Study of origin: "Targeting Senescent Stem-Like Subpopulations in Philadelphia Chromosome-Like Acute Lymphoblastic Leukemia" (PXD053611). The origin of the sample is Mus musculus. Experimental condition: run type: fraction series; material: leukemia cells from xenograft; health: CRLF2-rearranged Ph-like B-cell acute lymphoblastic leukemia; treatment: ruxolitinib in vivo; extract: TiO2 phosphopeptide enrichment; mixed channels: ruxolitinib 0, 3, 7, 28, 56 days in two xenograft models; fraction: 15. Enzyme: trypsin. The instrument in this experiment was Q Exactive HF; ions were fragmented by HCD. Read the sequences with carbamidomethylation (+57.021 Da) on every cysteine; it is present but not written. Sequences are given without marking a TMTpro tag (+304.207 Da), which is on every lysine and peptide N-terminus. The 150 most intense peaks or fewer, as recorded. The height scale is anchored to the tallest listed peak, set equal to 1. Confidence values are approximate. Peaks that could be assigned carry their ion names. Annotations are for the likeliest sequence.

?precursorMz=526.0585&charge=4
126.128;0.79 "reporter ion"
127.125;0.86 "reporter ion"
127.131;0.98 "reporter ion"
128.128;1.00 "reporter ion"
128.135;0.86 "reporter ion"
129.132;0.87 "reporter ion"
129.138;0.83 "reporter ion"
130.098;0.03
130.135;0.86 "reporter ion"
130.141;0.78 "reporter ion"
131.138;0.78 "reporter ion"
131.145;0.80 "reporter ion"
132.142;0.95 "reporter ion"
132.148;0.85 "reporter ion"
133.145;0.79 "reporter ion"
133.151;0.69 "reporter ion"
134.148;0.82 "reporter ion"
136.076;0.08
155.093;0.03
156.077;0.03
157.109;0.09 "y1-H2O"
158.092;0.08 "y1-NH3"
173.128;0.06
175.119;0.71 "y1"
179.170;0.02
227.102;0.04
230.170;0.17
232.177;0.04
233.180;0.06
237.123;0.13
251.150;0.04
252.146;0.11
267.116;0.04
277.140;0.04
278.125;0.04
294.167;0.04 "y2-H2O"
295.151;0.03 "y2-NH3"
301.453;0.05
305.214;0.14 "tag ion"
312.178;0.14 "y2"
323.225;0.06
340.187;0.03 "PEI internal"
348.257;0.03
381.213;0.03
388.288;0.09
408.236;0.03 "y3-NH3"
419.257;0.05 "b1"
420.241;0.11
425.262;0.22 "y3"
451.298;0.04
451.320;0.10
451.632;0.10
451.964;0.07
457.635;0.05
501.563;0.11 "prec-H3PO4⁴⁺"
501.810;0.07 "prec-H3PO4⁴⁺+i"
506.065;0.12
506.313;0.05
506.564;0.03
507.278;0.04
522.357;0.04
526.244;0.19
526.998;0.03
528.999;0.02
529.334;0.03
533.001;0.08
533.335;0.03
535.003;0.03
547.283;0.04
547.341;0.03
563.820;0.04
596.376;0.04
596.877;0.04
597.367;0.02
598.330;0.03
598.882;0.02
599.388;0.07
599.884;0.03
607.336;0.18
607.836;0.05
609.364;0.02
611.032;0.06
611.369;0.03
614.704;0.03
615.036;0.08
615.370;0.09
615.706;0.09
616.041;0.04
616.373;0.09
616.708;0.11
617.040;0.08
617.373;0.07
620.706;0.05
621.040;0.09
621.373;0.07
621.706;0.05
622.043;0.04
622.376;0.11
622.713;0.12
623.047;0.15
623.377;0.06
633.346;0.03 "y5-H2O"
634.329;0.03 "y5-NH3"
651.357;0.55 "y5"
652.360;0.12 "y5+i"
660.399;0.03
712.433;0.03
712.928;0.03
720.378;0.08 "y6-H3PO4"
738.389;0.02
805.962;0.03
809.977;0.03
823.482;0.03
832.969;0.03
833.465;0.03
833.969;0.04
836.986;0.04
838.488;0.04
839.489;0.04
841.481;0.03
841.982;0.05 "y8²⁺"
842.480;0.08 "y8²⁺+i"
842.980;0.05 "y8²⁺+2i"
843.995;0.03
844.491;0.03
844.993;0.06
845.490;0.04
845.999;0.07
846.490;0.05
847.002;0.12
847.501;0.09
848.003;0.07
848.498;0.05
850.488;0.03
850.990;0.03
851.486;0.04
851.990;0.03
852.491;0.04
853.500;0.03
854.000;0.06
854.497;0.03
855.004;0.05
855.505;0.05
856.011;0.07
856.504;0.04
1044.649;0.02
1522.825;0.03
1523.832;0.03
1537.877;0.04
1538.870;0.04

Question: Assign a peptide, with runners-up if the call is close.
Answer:
  NKKS[+79.9663]PEIHR, probability 0.99

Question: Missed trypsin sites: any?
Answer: 2 left uncut: after K2 and K3.

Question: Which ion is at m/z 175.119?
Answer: The peak at m/z 175.119 is y1: the last residue (R), charge 1+.

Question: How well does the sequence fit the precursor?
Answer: Theoretical m/z 526.0579; mass error +1.1 ppm.

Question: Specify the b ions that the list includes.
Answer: b1.